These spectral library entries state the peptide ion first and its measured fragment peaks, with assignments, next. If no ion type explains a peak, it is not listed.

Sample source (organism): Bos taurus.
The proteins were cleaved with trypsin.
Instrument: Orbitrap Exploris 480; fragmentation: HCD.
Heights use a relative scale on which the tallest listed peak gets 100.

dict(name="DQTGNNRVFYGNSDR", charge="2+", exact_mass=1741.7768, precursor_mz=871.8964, mz=[112.087, 136.075, 158.092, 175.119, 244.092, 273.119, 290.146, 360.151, 377.177, 474.194, 531.216, 548.242, 605.784, 614.297, 662.804, 694.279, 699.829, 711.308, 750.353, 786.349, 805.378, 805.870, 814.382, 858.372, 862.890, 863.384, 885.420, 957.444, 1032.484, 1167.551, 1195.549, 1210.562, 1252.582, 1366.615, 1381.625, 1453.634, 1482.668, 1568.671], relInt=[5, 3, 3, 43, 11, 3, 2, 3, 2, 2, 4, 7, 3, 2, 3, 3, 3, 8, 6, 4, 9, 15, 100, 15, 20, 39, 3, 11, 4, 3, 6, 4, 3, 3, 7, 5, 6, 24], ann=["imm(R-NH3)", "imm(Y)", "y1-NH3", "y1", "b2", "y2-NH3", "y2", "y3-NH3", "y3", "y4-NH3", "y5-NH3", "y5", "y10-NH3(2+)", "y10(2+)", "y11-NH3(2+)", "y6-NH3", "y12(2+)", "y6", "y13(2+)", "b7", "y14-H2O(2+)", "y14-NH3(2+)", "y14(2+)", "y7", "parent-H2O(2+)", "parent-NH3(2+)", "b8", "y8", "b9", "a10", "b10", "y10-NH3", "b11", "b12", "y12-NH3", "b13", "y13-NH3", "b14"])
Confidence in the match: 0.99

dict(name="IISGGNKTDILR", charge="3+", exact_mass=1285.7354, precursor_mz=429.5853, mz=[175.119, 199.180, 227.175, 288.203, 401.286, 487.274, 516.313, 522.278, 530.790, 587.336, 617.361, 745.453, 973.544], relInt=[32, 71, 15, 15, 23, 20, 24, 27, 90, 13, 100, 19, 8], ann=["y1", "a2", "b2", "y2", "y3", "y9(2+)", "y4", "y10-NH3(2+)", "y10(2+)", "y11(2+)", "y5", "y6", "y9"])
Confidence in the match: 0.99

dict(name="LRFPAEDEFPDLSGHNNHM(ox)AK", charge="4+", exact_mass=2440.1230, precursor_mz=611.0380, mz=[110.071, 120.081, 129.102, 130.086, 147.113, 185.092, 201.123, 213.087, 218.149, 245.077, 245.128, 253.165, 270.192, 417.261, 446.206, 506.224, 530.765, 562.766, 585.350, 588.282, 620.280, 636.808, 659.800, 668.806, 714.394, 742.344, 829.421, 930.470, 947.445, 958.462, 1011.442, 1077.536, 1105.531], relInt=[8, 100, 15, 5, 15, 5, 15, 16, 4, 8, 5, 5, 5, 9, 13, 6, 6, 10, 14, 6, 16, 23, 6, 38, 11, 5, 29, 8, 6, 39, 5, 7, 6], ann=["imm(H)", "imm(F)", "y1-H2O", "y1-NH3", "y1", "int PD-CO", "y2-NH3", "int PD", "y2", "int ED", "int FP", "b2-NH3", "b2", "b3", "y12(3+)", "y9(2+)", "y10-CH4SO(2+)", "y10(2+)", "b5", "y11-CH4SO(2+)", "y11(2+)", "y12-CH4SO(2+)", "y12-H2O(2+)", "y12(2+)", "b6", "y13(2+)", "b7", "a8", "y9-CH4SO", "b8", "y9", "a9", "b9"])
Confidence in the match: 0.98

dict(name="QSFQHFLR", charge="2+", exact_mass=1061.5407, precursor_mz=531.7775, mz=[110.071, 120.081, 158.092, 175.119, 198.087, 216.098, 286.669, 288.203, 342.184, 363.166, 435.271, 522.772, 572.330, 611.257, 683.363, 700.390, 847.457, 934.488], relInt=[42, 100, 7, 49, 19, 8, 13, 21, 10, 7, 34, 38, 56, 8, 13, 26, 31, 17], ann=["imm(H)", "imm(F)", "y1-NH3", "y1", "b2-H2O", "b2", "y4(2+)", "y2", "y5-NH3(2+)", "b3", "y3", "parent-H2O(2+)", "y4", "b5-NH3", "y5-NH3", "y5", "y6", "y7"])
Confidence in the match: 0.99

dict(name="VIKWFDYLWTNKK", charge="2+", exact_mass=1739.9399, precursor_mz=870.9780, mz=[120.081, 129.102, 130.086, 136.076, 147.113, 159.091, 185.165, 213.159, 216.098, 242.186, 243.145, 275.207, 315.182, 341.254, 389.251, 426.166, 449.182, 490.298, 527.334, 539.251, 577.276, 658.368, 676.378, 700.854, 756.393, 756.895, 764.900, 765.401, 789.464, 952.525, 1050.527, 1067.551, 1196.603, 1214.621, 1382.690, 1383.679, 1400.700, 1528.790, 1529.796], relInt=[7, 100, 2, 5, 6, 9, 22, 5, 2, 6, 4, 4, 2, 2, 5, 3, 3, 9, 9, 3, 3, 2, 11, 3, 2, 2, 10, 11, 6, 9, 2, 12, 2, 20, 3, 5, 21, 7, 8], ann=["imm(F)", "y1-H2O", "y1-NH3", "imm(Y)", "y1", "imm(W)", "a2", "b2", "int TN", "int IK", "int NK", "y2", "int KW", "b3", "y3", "int FDY", "int WFD", "y4", "b4", "int FDYL", "int KWFD", "y5-H2O", "y5", "y10(2+)", "y11-NH3(2+)", "y11-NH3(2+)+i", "y11(2+)", "y11(2+)+i", "y6", "y7", "y8-NH3", "y8", "y9-H2O", "y9", "y10-H2O", "y10-NH3", "y10", "y11", "y11+i"])
Confidence in the match: 0.99

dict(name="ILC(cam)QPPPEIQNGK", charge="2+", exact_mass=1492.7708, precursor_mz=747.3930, mz=[129.102, 130.086, 133.043, 147.113, 195.113, 199.180, 227.102, 227.175, 274.122, 289.096, 318.177, 387.206, 393.212, 402.180, 421.207, 441.737, 446.236, 490.264, 515.265, 534.293, 545.292, 559.320, 565.299, 625.796, 662.354, 785.416, 865.444, 882.468, 961.510, 962.498, 979.520, 1089.569, 1090.555], relInt=[13, 4, 25, 6, 3, 16, 3, 13, 4, 29, 3, 15, 2, 5, 2, 10, 3, 17, 3, 4, 2, 5, 2, 2, 3, 16, 3, 38, 3, 6, 100, 3, 9], ann=["y1-H2O", "y1-NH3", "imm(C(cam))", "y1", "int PP", "a2", "int PE", "b2", "int LC(cam)", "int C(cam)Q", "y3", "b3", "y7(2+)", "int LC(cam)Q", "int PPPE", "y8(2+)", "y4", "y9(2+)", "b4", "int PPPEI", "y10-H2O(2+)", "y5", "int PPEIQ", "y11-NH3(2+)", "int PPPEIQ", "y7", "y8-NH3", "y8", "y9-H2O", "y9-NH3", "y9", "y10-H2O", "y10-NH3"])
Confidence in the match: 0.99